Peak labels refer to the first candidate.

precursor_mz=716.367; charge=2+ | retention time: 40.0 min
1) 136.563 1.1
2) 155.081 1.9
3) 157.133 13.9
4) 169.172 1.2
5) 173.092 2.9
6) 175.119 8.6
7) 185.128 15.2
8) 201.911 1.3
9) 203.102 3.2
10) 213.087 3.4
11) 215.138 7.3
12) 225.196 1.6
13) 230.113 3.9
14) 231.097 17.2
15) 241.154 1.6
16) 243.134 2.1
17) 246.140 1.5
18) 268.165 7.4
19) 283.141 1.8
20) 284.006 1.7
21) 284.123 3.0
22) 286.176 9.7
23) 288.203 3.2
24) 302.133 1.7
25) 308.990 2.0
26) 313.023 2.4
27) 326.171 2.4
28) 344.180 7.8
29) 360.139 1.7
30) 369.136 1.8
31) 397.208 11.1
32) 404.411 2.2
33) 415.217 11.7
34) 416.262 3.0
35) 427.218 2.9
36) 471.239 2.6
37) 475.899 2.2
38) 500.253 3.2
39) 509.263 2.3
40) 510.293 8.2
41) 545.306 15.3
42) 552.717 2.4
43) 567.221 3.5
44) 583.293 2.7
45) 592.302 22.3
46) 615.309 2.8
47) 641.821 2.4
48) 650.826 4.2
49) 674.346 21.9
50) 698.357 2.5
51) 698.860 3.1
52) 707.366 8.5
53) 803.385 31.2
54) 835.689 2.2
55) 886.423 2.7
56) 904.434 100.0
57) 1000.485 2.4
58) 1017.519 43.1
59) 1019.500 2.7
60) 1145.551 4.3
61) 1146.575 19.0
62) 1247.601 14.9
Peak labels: 175.119 -> y1, 288.203 -> y2, 416.262 -> y3, 545.306 -> y4, 674.346 -> y5, 803.385 -> y6, 904.434 -> y7, 1017.519 -> y8, 509.263 -> y8++, 1247.601 -> y10, 185.128 -> b2, 286.176 -> b3, 415.217 -> b4, 886.423 -> y7-H2O, 1000.485 -> y8-NH3, 500.253 -> y8-H2O++, 615.309 -> y10-H2O++, 650.826 -> y11-H2O++, 268.165 -> b3-H2O, 397.208 -> b4-H2O, 510.293 -> b5-H2O, 157.133 -> a2, 707.366 -> prec-H2O++, 155.081 -> AT-H2O internal, 173.092 -> AT internal, 203.102 -> TQ[Deamidated]-CO internal, 213.087 -> TQ[Deamidated]-H2O internal, 215.138 -> LT internal, 231.097 -> TQ[Deamidated] internal, 243.134 -> Q[Deamidated]L internal, 284.123 -> ATQ[Deamidated]-H2O internal, 302.133 -> ATQ[Deamidated] internal, 326.171 -> TQ[Deamidated]L-H2O internal, 344.180 -> TQ[Deamidated]L internal, 360.139 -> TEE internal
Rank 1: LATQ[Deamidated]LTEEEQIR 0.99
Mods: deamidation on Q4 | Formula: C60H102N16O24 | Bond coverage: 10 of 11 | Species: Homo sapiens

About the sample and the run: Species sampled: Homo sapiens. Peptides were generated by digestion with trypsin. Fragmentation type: HCD.